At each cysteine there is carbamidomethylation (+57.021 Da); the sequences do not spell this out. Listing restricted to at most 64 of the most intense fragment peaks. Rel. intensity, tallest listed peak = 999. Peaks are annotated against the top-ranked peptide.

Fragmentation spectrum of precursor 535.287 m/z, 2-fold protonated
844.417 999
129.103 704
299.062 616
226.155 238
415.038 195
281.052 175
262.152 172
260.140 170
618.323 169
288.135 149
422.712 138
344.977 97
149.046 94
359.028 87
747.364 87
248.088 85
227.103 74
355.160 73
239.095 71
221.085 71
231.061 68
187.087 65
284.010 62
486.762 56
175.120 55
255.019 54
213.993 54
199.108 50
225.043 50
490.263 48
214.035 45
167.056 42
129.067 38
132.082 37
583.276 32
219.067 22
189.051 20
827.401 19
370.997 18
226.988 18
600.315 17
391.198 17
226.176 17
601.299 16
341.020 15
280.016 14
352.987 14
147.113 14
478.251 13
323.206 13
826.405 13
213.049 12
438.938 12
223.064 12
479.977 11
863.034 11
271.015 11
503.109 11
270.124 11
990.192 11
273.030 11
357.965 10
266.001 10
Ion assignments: y(7)+ = 844.417, b(2)+ = 226.155, y(2)+ = 262.152, y(5)+ = 618.323, y(7)++ = 422.712, y(6)+ = 747.364, internal PEQ = 355.160, y(8)++ = 486.762, y(1)+ = 175.120, y(4)+ = 490.263, internal PEQVE = 583.276, y(5)-H2O+ = 600.315, y(3)+ = 391.198, y(5)-NH3+ = 601.299, y(8)-NH3++ = 478.251, b(3)+ = 323.206, y(7)-H2O+ = 826.405
What it could be: {"PKPEQVESR": 0.99}
Share of listed intensity explained: 38%
Backbone bonds with an ion: 8 of 8
From protein: Perilipin-3 (PLIN3, O60664)
Position in protein: 317-325
Precursor neutral mass: 1068.559 Da

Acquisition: Sample source (organism): Homo sapiens. The fragmentation method was HCD.